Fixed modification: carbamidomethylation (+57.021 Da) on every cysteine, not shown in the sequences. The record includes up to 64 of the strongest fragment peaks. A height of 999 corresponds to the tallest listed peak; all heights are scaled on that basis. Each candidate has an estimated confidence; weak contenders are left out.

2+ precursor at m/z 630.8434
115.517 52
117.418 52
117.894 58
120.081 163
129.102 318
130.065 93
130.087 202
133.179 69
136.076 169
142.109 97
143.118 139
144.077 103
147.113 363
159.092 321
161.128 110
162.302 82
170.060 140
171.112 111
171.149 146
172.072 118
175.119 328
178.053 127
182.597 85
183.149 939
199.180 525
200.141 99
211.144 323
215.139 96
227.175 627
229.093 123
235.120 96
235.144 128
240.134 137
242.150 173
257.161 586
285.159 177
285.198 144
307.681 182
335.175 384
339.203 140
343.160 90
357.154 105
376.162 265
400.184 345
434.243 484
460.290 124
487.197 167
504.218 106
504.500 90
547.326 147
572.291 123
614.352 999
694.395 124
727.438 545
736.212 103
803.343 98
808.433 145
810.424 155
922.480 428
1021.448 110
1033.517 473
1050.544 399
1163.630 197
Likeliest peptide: PLQNNFIVGMK
Reliability: 99%
Mods: none
Calculated monoisotopic mass: 1259.6696 Da
Backbone bonds with an ion: 9 of 10
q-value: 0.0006
Protein: Scm polycomb group protein like 2 (Scml2, B1AVB3)
Location: 144-154
Precursor neutral mass: 1259.672 Da
Residues whose order the peaks leave open: G9-M10
Fragment assignments:
y1 147.11
y3 335.18
y4 434.24
y5 547.33
y6 694.40
y7 808.43
y8 922.48
y9 1050.54
y10 1163.63
b2 211.14
b3 339.20
y1-H2O 129.10
y1-NH3 130.09
y9-NH3 1033.52
b7-NH3 810.42
a2 183.15
QNN internal 357.15
NNF internal 376.16
QNNF internal 504.22
imm F 120.08

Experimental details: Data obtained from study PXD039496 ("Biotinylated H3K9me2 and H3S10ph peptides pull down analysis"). The sample originates from Mus musculus. Conditions of this sample: strain: EGFP-SSC cell line; material: spermatogonial stem cell lysate; treatment: H3K9me2 peptide bait; time: 48 h differentiation co-culture; extract: biotin-streptavidin peptide pull-down, on-bead digest. enzyme=trypsin. The instrument in this experiment was Orbitrap Fusion Lumos. Where isotope peaks gave a fragment's charge, it was converted to its singly charged m/z.